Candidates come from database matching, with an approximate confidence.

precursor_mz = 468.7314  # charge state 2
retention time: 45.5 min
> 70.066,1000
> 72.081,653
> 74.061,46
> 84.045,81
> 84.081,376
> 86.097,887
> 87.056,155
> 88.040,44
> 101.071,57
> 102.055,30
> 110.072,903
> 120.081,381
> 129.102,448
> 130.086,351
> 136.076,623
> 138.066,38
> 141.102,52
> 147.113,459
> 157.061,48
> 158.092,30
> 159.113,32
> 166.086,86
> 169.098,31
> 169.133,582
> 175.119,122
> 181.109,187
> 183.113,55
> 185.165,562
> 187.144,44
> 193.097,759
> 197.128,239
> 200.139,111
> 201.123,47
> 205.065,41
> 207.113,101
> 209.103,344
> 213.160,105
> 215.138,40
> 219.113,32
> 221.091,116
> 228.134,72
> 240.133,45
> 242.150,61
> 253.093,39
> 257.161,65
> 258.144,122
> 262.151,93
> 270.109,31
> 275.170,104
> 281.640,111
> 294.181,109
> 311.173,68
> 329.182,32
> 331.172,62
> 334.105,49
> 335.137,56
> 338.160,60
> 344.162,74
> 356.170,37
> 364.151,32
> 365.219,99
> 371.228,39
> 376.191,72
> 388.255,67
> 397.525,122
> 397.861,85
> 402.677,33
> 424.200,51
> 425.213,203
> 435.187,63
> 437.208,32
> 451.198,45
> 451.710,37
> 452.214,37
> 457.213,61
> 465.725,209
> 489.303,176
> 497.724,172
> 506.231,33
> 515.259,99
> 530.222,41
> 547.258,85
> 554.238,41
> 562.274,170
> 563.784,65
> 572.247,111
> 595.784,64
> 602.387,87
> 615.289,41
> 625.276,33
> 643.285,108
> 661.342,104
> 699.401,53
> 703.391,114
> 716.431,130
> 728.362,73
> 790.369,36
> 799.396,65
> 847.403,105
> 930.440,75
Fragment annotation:
147.113	y1
294.181	y2
365.219	y3
728.362	y6
799.396	y7
209.103	b2
356.170	b3
457.213	b4
572.247	b5
643.285	b6
129.102	y1-H2O
130.086	y1-NH3
338.160	b3-H2O
554.238	b5-H2O
625.276	b6-H2O
181.109	a2
615.289	a6
364.151	int FTD
435.187	int AFTD
74.061	immonium T
84.081	immonium K-NH3
88.040	immonium D
110.072	immonium H
120.081	immonium F
Sequence: HAFTDAFK
How sure: 0.99
Alternatives: n/a
PTMs: none
Molecular formula: C44H61N11O12
Calculated monoisotopic mass: 935.4501 Da
Error: -2.0 ppm
Share of listed intensity explained: 30%
Backbone bonds with an ion: 7 of 7
Source protein: Elongation factor G (fus, D8DYN8)
Position in protein: 608-615
Species: Segatella baroniae
Neutral mass: 935.448 Da
Stretches of unproven order: none

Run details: Source species: Segatella baroniae B14. Sample details: strain: B14; material: cells; medium: M2-B. The digesting enzyme was trypsin. MS instrument: Q Exactive HF | fragmentation: HCD.